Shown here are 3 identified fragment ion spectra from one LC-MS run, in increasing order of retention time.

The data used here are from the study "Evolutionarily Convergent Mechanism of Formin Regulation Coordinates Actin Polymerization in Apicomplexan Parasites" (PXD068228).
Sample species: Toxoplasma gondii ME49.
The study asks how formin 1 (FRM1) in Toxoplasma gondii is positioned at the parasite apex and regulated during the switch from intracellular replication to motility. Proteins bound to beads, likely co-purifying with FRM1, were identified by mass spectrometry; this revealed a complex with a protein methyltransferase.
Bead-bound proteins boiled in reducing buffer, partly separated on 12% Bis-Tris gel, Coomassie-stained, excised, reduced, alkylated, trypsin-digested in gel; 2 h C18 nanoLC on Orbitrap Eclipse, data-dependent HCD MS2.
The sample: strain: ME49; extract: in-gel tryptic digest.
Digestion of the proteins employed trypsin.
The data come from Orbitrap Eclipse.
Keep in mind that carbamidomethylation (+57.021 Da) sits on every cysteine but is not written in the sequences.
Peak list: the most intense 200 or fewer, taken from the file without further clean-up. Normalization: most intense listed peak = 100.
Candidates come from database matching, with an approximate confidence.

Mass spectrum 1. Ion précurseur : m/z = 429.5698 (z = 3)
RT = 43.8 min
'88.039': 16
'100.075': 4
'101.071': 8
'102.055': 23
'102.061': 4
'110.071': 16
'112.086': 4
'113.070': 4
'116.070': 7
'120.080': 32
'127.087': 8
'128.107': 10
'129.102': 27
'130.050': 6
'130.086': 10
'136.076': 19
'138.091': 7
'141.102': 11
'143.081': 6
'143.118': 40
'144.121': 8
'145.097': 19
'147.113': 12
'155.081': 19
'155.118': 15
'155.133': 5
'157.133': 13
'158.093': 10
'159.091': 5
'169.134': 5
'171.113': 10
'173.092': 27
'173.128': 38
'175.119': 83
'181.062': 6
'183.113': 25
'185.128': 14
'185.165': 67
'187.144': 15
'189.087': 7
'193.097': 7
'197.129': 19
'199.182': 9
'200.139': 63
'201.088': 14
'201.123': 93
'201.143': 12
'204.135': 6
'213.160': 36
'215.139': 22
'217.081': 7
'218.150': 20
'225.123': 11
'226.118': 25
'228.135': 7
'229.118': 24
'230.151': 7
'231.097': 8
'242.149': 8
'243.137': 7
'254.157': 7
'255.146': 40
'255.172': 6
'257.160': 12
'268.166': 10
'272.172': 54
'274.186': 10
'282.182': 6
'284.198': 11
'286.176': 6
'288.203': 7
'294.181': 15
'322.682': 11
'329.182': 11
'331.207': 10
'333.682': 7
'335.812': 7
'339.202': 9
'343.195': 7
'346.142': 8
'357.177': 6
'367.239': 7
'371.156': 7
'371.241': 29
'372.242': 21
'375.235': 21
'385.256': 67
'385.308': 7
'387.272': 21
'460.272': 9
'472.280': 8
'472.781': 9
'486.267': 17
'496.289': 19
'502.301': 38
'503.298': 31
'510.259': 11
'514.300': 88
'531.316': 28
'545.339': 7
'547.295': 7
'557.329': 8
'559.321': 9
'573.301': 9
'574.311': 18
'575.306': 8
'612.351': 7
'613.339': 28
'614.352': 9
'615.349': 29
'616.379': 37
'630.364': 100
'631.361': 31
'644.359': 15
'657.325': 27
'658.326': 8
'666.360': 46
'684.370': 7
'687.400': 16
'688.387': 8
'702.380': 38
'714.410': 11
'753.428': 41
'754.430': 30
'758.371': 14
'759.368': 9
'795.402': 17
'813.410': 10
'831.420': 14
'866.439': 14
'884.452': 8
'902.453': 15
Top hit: VLATAESTELPR
Match confidence: 99%
Modifications: none | Precursor error: -0.2 ppm | Protein match: Ribosomal protein RPL5 (RPL5, A0A125YYH8)
Matched peaks: 102.055 (imm. E) | 112.086 (imm. R-NH3) | 158.093 (y1-NH3) | 175.119 (y1) | 185.165 (a2) | 213.160 (b2) | 255.146 (y2-NH3) | 268.166 (int LAT-H2O) | 272.172 (y2) | 284.198 (b3) | 286.176 (int LAT) | 367.239 (b4-H2O) | 385.256 (y3) | 496.289 (y4-H2O) | 514.300 (y4) | 615.349 (y5) | 684.370 (y6-H2O) | 702.380 (y6) | 813.410 (y7-H2O) | 831.420 (y7) | 902.453 (b9)

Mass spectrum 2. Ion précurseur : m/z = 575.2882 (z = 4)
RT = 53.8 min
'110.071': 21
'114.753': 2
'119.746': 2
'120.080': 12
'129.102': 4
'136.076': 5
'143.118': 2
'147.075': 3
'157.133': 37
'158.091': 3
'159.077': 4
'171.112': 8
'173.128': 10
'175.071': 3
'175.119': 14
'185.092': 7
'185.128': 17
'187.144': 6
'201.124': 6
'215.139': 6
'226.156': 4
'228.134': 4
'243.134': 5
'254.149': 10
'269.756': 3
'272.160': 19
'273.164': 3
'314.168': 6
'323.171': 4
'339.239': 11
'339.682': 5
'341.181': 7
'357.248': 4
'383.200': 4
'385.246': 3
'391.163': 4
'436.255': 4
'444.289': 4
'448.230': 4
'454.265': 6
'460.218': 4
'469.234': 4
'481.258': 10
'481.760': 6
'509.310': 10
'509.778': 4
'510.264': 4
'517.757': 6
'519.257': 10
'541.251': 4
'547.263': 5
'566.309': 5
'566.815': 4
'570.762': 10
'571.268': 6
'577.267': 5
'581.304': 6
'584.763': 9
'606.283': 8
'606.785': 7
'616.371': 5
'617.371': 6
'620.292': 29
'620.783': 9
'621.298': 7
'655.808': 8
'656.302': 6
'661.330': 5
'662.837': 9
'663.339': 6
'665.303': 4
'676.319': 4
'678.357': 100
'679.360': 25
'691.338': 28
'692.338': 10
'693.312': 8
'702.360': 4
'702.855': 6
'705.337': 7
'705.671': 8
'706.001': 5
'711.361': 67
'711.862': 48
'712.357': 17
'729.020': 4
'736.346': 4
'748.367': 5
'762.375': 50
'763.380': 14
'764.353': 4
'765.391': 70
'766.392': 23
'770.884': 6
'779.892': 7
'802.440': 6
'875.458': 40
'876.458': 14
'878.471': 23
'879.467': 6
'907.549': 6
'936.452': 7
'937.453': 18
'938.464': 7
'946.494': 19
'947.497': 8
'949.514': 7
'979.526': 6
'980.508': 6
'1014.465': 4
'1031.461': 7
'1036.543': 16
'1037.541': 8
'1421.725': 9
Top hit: LASSSFFHPPGSHALAATSQER
Match confidence: 99%
Modifications: none | Precursor error: +2.1 ppm | Protein match: PWI domain-containing protein (TGME49_270770, S8EYE3)
Matched peaks: 110.071 (imm. H) | 120.080 (imm. F) | 147.075 (int SS-CO) | 157.133 (a2) | 158.091 (y1-NH3) | 159.077 (int AS) | 175.071 (int SS) | 175.119 (y1) | 185.128 (b2) | 254.149 (b3-H2O) | 272.160 (b3) | 273.164 (b3 iso1) | 341.181 (b4-H2O) | 519.257 (y4) | 547.263 (int PPGSHA) | 620.292 (y5) | 621.298 (y5 iso1) | 662.837 (y13²⁺) | 663.339 (y13²⁺ iso1) | 691.338 (y6) | 692.338 (y6 iso1) | 702.360 (y14-H2O²⁺) | 702.855 (y14-NH3²⁺) | 705.337 (y20³⁺) | 705.671 (y20³⁺ iso1) | 706.001 (y20³⁺ iso2) | 711.361 (y14²⁺) | 711.862 (y14²⁺ iso1) | 729.020 (y21³⁺) | 762.375 (y7) | 763.380 (y7 iso1) | 770.884 (y15-H2O²⁺) | 779.892 (y15²⁺) | 875.458 (y8) | 876.458 (y8 iso1) | 946.494 (y9) | 947.497 (y9 iso1) | 1421.725 (y14)

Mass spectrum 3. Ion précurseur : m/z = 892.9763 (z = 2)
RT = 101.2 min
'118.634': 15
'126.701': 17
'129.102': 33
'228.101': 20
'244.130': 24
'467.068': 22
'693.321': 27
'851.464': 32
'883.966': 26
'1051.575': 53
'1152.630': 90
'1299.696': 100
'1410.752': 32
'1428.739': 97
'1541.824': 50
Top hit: DKLEFTSLDLFLSTR
Match confidence: 90%
Modifications: none | Precursor error: +1.4 ppm | Protein match: Nuclear factor NF3 (TGME49_260440, A0A125YQM3)
Matched peaks: 244.130 (b2) | 851.464 (y7) | 883.966 (precursor-H2O²⁺) | 1051.575 (y9) | 1152.630 (y10) | 1299.696 (y11) | 1428.739 (y12) | 1541.824 (y13)